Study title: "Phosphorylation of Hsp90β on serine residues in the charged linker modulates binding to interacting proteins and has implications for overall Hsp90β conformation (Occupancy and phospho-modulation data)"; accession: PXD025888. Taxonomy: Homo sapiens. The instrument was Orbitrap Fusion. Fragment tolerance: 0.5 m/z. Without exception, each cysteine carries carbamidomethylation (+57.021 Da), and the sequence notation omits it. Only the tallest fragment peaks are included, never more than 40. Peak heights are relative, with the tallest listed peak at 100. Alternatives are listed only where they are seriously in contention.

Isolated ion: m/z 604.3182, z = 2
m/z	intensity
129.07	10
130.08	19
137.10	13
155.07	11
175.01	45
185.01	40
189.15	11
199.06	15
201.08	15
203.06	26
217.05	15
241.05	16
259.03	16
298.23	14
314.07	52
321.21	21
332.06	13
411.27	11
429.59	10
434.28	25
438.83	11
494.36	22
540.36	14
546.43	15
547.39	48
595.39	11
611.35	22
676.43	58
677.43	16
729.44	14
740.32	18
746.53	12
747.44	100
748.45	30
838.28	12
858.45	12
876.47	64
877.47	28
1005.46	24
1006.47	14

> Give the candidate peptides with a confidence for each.
DSEEAEIIR[Label:13C(6)15N(4)]K[Label:13C(6)15N(2)], probability 99%

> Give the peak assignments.
y1-H2O 137.10 | y1 155.07 | a2 175.01 | b2-H2O 185.01 | b2 203.06 | b3-H2O 314.07 | y2 321.21 | b3 332.06 | y3 434.28 | y7++ 438.83 | y8-H2O++ 494.36 | y4 547.39 | precursor-H2O++ 595.39 | y5 676.43 | y5 isotope 677.43 | y6-H2O 729.44 | y6 747.44 | y6 isotope 748.45 | y7-H2O 858.45 | y7 876.47 | y7 isotope 877.47 | y8 1005.46 | y8 isotope 1006.47

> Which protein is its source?
Poly [ADP-ribose] polymerase 1 (PARP1, P09874), residues 807 to 816.

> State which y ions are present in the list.
y1, y2, y3, y4, y5, y6, y7 and y8.

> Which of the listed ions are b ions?
b2 and b3.

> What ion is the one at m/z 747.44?
The annotation at m/z 747.44 is y6, which stands for the last 6 residues (AEIIRK), charge 1+.